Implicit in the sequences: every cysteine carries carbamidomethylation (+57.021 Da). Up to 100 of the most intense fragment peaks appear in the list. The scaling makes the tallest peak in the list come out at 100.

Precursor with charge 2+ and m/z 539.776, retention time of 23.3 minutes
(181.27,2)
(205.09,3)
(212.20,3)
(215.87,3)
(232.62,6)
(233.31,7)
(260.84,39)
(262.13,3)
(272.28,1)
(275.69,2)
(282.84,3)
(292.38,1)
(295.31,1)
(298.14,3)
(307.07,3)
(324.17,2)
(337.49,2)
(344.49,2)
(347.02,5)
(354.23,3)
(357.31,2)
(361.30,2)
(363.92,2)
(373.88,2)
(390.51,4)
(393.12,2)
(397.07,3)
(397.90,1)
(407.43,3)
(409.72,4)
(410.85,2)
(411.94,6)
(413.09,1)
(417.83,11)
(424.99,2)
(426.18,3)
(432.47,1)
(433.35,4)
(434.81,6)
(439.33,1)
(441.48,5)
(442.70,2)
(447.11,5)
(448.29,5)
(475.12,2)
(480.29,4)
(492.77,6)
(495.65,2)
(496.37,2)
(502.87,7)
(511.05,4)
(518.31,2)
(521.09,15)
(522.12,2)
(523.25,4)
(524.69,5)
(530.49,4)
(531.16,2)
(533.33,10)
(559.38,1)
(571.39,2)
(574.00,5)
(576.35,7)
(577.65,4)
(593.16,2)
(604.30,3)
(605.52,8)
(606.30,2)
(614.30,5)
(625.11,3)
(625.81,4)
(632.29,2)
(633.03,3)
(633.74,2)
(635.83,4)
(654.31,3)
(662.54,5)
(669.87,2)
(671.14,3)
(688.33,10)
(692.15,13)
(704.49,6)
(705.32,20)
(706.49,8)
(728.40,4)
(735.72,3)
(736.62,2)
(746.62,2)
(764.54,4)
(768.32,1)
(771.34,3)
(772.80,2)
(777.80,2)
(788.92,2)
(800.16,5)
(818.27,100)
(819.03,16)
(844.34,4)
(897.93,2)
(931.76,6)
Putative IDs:
  FLIEEGQDK - 0.99
Calculated mass: 1077.5342 Da; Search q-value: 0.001; Organism: Akkermansia muciniphila
Peak annotations: 260.84 is b2 | 262.13 is y2 | 447.11 is y4 | 614.30 is b5-H2O | 632.29 is b5 | 688.33 is y6-NH3 | 705.32 is y6 | 706.49 is y6 isotope | 818.27 is y7

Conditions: Origin (species): Akkermansia muciniphila ATCC BAA-835. The study asks whether Akkermansia muciniphila can grow on human milk and degrade human milk oligosaccharides using its mucin-degrading enzymes. Label-free proteomics compared cells grown in basal medium with purified mucin (15 h) against cells grown with 10% human milk (48 h), with 4 biological replicates each and each gel lane cut into three slices. Digestion: trypsin. Instrument: LTQ Orbitrap, CID. Fragment m/z values are accurate only to about 0.5.